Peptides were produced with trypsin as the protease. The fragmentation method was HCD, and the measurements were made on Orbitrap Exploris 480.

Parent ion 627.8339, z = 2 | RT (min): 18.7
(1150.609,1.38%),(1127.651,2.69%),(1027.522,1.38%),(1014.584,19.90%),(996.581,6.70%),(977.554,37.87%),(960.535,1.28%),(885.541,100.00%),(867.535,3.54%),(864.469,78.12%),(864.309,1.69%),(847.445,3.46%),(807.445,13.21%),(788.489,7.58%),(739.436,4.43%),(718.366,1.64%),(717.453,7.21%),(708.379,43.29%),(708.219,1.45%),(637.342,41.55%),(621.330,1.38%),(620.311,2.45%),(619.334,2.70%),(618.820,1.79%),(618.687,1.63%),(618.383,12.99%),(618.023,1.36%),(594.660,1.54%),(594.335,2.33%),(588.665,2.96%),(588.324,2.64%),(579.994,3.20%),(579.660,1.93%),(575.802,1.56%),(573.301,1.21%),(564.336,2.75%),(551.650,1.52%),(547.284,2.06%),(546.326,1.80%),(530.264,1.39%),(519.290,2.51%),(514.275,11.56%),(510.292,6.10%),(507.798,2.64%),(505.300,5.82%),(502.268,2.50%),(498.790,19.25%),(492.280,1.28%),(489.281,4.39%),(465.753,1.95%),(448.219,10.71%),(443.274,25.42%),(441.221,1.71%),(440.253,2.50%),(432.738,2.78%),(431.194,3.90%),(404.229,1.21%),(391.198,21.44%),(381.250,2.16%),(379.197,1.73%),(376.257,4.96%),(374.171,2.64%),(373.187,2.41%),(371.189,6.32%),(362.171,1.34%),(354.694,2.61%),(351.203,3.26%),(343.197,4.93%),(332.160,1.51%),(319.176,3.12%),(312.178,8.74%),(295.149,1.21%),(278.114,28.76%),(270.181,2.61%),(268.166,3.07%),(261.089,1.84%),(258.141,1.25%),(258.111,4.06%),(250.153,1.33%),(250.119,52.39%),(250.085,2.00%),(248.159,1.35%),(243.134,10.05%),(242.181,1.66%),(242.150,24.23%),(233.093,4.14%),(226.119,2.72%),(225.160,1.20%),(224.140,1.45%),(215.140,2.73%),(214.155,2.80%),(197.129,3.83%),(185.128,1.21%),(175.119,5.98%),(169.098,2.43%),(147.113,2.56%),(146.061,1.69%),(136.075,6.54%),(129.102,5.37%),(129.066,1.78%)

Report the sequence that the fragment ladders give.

Neutral mass 1253.653 Da (precursor m/z 627.8339, 2+).

Beginning at water plus a proton (19.018), read the y ions from the C-terminus:
y1 175.119: +156.101 = R
y2 312.178: +137.059 = H
y3 441.221: +129.043 = E
y5 637.342: +196.121 = tentatively P + V, order unknown
y6 708.379: +71.037 = A
y7 807.445: +99.066 = V
y8 864.469: +57.024 = G
y9 977.554: +113.085 = L/I
Gap between the last y ion and the whole peptide (MH+): 277.11 = tentatively N + Y, order unknown

b series, read from the N-terminus, starting from a proton (1.007):
b2 278.114: +277.107 = tentatively N + Y, order unknown
b3 391.198: +113.084 = L/I
b4 448.219: +57.021 = G
b5 547.284: +99.065 = V

That gives <gap 277.107>LGVA<gap 196.121>EHR; these steps do not settle the rest. L = Leu or Ile.

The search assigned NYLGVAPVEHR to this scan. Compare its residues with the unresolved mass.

Gap 277.107 -> NY (277.106)
Gap 196.121 -> PV (196.121)
Whole peptide: calculated 1253.652 Da, measured 1253.653.

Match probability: 99%
Annotation:
y1	175.119
y2	312.178
y3	441.221
y5	637.342
y5^2	319.176
y6	708.379
y6^2	354.694
y7	807.445
y7^2	404.229
y8	864.469
y8^2	432.738
y9	977.554
y9^2	489.281
b2	278.114
b3	391.198
b4	448.219
b5	547.284
y2-NH3	295.149
y5-H2O	619.334
y5-NH3	620.311
y8-NH3	847.445
y9-NH3	960.535
b2-NH3	261.089
b3-H2O	373.187
b3-NH3	374.171
b4-NH3	431.194
b5-NH3	530.264
a2	250.119
a5	519.290
AP internal	169.098
PV internal	197.129
VAP internal	268.166
LGV internal	270.181
Y immonium	136.075
Likely also present: GAIEPAVLEKTK, 2+, precursor 628.37. Ions: b2 129.066, y1 147.113, b3 242.150, y2 248.159, y3 376.257, y4 505.300, y5 618.383, y6 717.453, y7 788.489, y8 885.541, y9 1014.584